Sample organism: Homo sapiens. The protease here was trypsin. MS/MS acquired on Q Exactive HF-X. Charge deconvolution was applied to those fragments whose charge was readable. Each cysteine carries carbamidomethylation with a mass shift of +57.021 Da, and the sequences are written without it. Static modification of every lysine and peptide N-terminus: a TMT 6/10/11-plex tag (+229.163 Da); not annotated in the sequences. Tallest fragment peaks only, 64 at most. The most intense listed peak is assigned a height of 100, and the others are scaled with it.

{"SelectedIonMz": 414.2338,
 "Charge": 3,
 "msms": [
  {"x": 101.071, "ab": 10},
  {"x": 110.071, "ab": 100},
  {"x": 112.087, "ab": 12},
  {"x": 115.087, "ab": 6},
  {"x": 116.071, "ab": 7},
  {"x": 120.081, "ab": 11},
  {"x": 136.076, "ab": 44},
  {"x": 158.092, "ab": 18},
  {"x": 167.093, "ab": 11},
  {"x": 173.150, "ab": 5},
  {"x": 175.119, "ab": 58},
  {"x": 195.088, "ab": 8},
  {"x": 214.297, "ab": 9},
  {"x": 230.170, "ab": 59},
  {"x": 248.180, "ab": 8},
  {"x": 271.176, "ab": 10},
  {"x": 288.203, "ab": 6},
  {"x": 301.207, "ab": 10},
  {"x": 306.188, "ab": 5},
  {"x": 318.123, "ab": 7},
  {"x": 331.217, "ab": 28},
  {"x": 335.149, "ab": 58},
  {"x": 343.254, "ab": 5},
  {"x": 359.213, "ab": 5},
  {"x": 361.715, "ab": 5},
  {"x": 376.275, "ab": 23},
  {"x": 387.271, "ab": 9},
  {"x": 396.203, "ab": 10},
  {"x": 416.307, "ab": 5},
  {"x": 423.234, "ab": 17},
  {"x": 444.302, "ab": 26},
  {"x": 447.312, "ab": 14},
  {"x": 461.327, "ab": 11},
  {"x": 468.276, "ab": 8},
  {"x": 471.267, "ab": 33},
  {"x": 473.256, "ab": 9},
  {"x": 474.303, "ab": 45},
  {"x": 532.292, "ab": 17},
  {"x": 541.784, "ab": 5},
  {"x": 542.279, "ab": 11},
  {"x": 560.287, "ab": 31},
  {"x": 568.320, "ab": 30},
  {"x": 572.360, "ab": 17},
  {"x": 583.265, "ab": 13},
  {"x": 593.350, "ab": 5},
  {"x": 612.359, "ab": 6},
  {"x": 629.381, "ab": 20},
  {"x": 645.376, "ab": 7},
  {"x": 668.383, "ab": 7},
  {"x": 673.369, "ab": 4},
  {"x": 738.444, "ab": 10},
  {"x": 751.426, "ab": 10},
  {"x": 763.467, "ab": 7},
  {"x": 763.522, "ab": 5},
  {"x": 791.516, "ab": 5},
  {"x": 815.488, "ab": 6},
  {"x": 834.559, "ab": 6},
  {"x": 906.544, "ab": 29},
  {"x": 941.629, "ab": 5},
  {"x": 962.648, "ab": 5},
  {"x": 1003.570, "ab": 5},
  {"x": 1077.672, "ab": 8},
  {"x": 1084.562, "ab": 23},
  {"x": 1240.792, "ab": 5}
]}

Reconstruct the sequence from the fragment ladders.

A precursor at m/z 414.2338 with charge 3+ means a neutral mass of 1239.680 Da.

y ions: C-terminus first, starting mass water plus a proton (19.018):
y1 175.119: +156.101 = R
y? 471.267: +296.148 = unidentified residues
y? 568.320: +97.053 = P
The whole peptide (MH+) lies 672.37 above the last y ion, matching unidentified residues

b series, read from the N-terminus, beginning at a proton (1.007):
b1 359.213: +358.206 = E with the terminal +229.16
b? 473.256: +114.043 = maybe N, or G + G
b? 560.287: +87.031 = S
b? 673.369: +113.082 = L/I

So far the sequence reads E(114.043 Da)SLP(296.148 Da)R, with masses in place of the unread parts. L = Leu or Ile.

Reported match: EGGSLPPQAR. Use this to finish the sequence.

The gap of 114.043 is GG, calculated 114.043.
The gap of 296.148 is PQA, calculated 296.148.
Whole peptide: calculated 1239.677 Da, measured 1239.680.

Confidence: confident
Peak annotations: {"101.071": "Q immonium", "112.087": "R-17 immonium", "158.092": "y1-17", "175.119": "y1", "230.170": "tag ion", "331.217": "a1", "359.213": "b1", "471.267": "y4", "473.256": "b3", "532.292": "a4", "542.279": "b4-18", "560.287": "b4", "568.320": "y5", "645.376": "a5", "673.369": "b5"}